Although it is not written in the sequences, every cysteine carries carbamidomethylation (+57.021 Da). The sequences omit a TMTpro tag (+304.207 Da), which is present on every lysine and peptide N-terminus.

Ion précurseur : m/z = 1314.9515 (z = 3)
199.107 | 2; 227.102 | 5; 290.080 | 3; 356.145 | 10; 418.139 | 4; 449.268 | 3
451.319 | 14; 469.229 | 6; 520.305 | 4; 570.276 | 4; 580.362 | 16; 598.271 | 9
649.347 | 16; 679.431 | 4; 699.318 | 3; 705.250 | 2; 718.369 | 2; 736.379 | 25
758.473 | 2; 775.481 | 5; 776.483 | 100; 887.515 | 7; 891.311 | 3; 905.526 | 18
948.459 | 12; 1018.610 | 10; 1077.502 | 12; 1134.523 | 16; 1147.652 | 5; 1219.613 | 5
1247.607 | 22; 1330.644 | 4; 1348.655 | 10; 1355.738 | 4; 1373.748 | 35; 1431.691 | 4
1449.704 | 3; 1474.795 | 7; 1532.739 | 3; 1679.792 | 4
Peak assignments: 451.319 [y1+] | 580.362 [y2+] | 679.431 [y3+] | 776.483 [y4+] | 905.526 [y5+] | 1018.610 [y6+] | 1147.652 [y7+] | 1373.748 [y9+] | 1474.795 [y10+] | 449.268 [b2+] | 520.305 [b3+] | 649.347 [b4+] | 736.379 [b5+] | 948.459 [b7+] | 1077.502 [b8+] | 1134.523 [b9+] | 1247.607 [b10+] | 1348.655 [b11+] | 1449.704 [b12+] | 1679.792 [b14+] | 758.473 [y4-H2O+] | 887.515 [y5-H2O+] | 1355.738 [y9-H2O+] | 718.369 [b5-H2O+] | 1330.644 [b11-H2O+] | 1431.691 [b12-H2O+] | 1532.739 [b13-H2O+] | 1219.613 [a10+] | 199.107 [internal-TP] | 227.102 [internal-PE] | 290.080 [internal-EC] | 356.145 [internal-PEE] | 418.139 [internal-CEQ] | 469.229 [internal-PEEL] | 598.271 [internal-PEELE]
Candidates:
  GSAESPDEGITTTEGEGECEQTPEELEPVEK	0.99
Theoretical neutral mass: 3941.8345 Da; Backbone bonds with an ion: 20 of 30; Source protein: Microtubule-associated protein 1B (Map1b, P15205); Protein positions: 880-910; Protein's organism: Rattus norvegicus; Precursor neutral mass: 3941.833 Da; Stretches of unproven order: G1-S2, P6-D7, T13-E14, G15-Q21, P23-E24

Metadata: Source species: Rattus norvegicus. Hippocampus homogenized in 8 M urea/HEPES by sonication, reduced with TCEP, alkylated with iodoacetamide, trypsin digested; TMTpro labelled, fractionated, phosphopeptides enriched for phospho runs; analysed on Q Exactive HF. Peptides were generated by digestion with trypsin. The peptides were measured on Q Exactive HF.